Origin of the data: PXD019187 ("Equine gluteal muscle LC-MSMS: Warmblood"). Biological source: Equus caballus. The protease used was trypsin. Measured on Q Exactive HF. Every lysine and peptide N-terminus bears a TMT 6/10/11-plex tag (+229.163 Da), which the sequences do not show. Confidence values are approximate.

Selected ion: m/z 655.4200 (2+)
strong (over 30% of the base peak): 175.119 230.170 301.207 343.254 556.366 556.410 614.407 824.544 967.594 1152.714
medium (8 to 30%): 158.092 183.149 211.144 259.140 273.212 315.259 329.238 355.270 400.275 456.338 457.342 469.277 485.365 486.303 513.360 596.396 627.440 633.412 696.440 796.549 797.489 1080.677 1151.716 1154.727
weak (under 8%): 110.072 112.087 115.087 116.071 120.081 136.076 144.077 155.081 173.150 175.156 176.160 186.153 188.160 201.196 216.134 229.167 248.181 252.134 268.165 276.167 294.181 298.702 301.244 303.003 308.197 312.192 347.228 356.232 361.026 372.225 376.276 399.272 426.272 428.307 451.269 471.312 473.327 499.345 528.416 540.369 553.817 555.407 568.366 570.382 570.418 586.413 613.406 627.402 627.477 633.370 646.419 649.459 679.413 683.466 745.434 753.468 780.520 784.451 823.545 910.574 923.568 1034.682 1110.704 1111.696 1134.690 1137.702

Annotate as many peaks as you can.
R-NH3 immonium	112.087
y1-NH3+	158.092
y1+	175.119
cleaved tag	230.170
y2-NH3+	259.140
y2+	276.167
ITP-H2O internal	294.181
PLP internal	308.197
ITP internal	312.192
a1+	315.259
b1+	343.254
y3-NH3+	372.225
b2+	400.275
y4-NH3+	469.277
a3+	485.365
y4+	486.303
b3+	513.360
a4+	586.413
b4-H2O+	596.396
b4+	614.407
parent-H2O++	646.419
y6-NH3+	679.413
y6+	696.440
a6+	796.549
y7+	797.489
b6+	824.544
y8+	910.574
y9+	967.594
b8+	1034.682

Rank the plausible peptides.
LGITPLPLTR, 99%

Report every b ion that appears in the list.
b1, b2, b3, b4, b6 and b8.

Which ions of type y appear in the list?
y1, y2, y4, y6, y7, y8 and y9.

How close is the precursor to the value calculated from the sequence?
The m/z calculates to 655.4239, so the error is -5.9 ppm.

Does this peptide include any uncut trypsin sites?
It has none.